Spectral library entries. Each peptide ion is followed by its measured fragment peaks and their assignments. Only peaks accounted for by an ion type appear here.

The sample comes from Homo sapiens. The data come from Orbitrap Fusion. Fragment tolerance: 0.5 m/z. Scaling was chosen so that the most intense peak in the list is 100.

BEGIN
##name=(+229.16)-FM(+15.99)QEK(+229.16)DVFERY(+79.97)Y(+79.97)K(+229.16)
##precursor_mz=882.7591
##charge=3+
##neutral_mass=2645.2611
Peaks
• 376.17 (Intensität 100) "y1"
• 574.26 (Intensität 34) "y5++"
• 652.27 (Intensität 83) "b3"
• 653.26 (Intensität 32) "b3 iso1"
• 750.35 (Intensität 34) "b8++"
• 893.43 (Intensität 70) "b10++"
• 933.66 (Intensität 96) "y9++"
• 1000.36 (Intensität 42) "y4-H2O"
• 1001.34 (Intensität 30) "y4-H2O iso1"
• 1147.41 (Intensität 75) "y5"
• 1148.42 (Intensität 42) "y5 iso1"
END
Reliability: high, 90%

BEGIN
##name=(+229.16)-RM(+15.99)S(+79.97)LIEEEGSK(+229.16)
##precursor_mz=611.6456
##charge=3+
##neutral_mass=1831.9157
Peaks
• 301.56 (Intensität 18) "b3-H3PO4++"
• 376.18 (Intensität 28) "y1"
• 414.95 (Intensität 14) "b5-H3PO4++"
• 463.60 (Intensität 79) "b5++"
• 479.16 (Intensität 28) "b6-H3PO4++"
• 520.22 (Intensität 77) "y3"
• 528.25 (Intensität 79) "b6++"
• 543.59 (Intensität 16) "b7-H3PO4++"
• 567.17 (Intensität 17) "y8++"
• 592.70 (Intensität 80) "b7++"
• 605.63 (Intensität 99) "parent-H2O+++"
• 636.79 (Intensität 17) "b9-H3PO4++"
• 648.26 (Intensität 15) "b8-H2O++"
• 649.26 (Intensität 40) "y4"
• 657.23 (Intensität 100) "b8++"
• 680.29 (Intensität 15) "b10-H3PO4++"
• 685.82 (Intensität 21) "b9++"
• 778.29 (Intensität 46) "y5"
• 907.36 (Intensität 45) "y6"
END
Reliability: very high, 99%